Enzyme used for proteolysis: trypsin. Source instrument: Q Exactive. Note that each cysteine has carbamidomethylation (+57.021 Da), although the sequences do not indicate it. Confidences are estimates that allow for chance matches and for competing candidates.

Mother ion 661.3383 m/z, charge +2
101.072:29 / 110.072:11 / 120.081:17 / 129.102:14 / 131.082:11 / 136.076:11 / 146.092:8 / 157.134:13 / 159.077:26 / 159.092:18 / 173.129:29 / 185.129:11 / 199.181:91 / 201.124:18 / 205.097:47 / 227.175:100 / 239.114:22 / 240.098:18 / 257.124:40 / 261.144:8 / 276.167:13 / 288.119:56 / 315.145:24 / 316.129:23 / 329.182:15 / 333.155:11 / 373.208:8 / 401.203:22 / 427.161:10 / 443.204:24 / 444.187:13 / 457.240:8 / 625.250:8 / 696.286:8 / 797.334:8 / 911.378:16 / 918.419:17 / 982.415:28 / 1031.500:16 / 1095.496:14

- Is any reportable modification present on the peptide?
  The answer is yes: oxidation on M8.

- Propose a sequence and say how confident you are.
  ILIANTAM(ox)DTDK
ID confidence: confident, 99%
Close rivals: none close

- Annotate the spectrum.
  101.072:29 unknown / 110.072:11 unknown / 120.081:17 unknown / 129.102:14 y1-H2O / 131.082:11 unknown / 136.076:11 unknown / 146.092:8 unknown / 157.134:13 unknown / 159.077:26 unknown / 159.092:18 unknown / 173.129:29 unknown / 185.129:11 unknown / 199.181:91 a2 / 201.124:18 unknown / 205.097:47 unknown / 227.175:100 b2 / 239.114:22 unknown / 240.098:18 unknown / 257.124:40 unknown / 261.144:8 unknown / 276.167:13 unknown / 288.119:56 unknown / 315.145:24 unknown / 316.129:23 unknown / 329.182:15 unknown / 333.155:11 unknown / 373.208:8 unknown / 401.203:22 unknown / 427.161:10 unknown / 443.204:24 unknown / 444.187:13 unknown / 457.240:8 unknown / 625.250:8 y5 / 696.286:8 y6 / 797.334:8 y7 / 911.378:16 y8 / 918.419:17 y9-CH4SO / 982.415:28 y9 / 1031.500:16 y10-CH4SO / 1095.496:14 y10

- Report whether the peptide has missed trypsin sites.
  No missed sites.